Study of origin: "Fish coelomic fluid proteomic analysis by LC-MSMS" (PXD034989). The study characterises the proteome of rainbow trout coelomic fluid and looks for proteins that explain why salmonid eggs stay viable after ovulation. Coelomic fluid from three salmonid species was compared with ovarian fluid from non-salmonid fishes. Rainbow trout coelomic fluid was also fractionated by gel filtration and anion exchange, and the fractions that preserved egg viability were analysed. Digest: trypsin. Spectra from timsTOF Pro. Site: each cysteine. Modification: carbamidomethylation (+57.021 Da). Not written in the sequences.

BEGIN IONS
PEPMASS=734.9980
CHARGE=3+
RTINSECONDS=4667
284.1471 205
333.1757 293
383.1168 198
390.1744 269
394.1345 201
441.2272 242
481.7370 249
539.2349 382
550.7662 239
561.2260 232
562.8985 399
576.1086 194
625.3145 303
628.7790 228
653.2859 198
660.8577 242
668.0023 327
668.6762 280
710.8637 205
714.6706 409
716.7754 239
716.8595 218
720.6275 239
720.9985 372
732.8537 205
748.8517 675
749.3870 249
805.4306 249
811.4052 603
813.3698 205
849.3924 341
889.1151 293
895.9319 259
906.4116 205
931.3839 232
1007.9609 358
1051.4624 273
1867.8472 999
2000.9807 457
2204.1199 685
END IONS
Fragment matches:
| m/z | ion |
|---|---|
| 284.15 | y5++ |
| 333.18 | y3+ |
| 390.17 | int(FGNA) |
| 561.23 | b6-NH3+ |
| 748.85 | y13++ |
| 811.41 | y7+ |
| 813.37 | y14++ |
| 1007.96 | y18++ |
| 1051.46 | y19++ |
| 1867.85 | y17+ |
Top hit: TSFGNAEGALCHFPFSFEGK (90%)
Modifications: only the fixed ones | Chemical formula: C100H139N25O30S | Error: -5.4 ppm | Share of listed intensity explained: 33% | Cleavages seen: 8 of 19 | Neutral mass: 2201.972 Da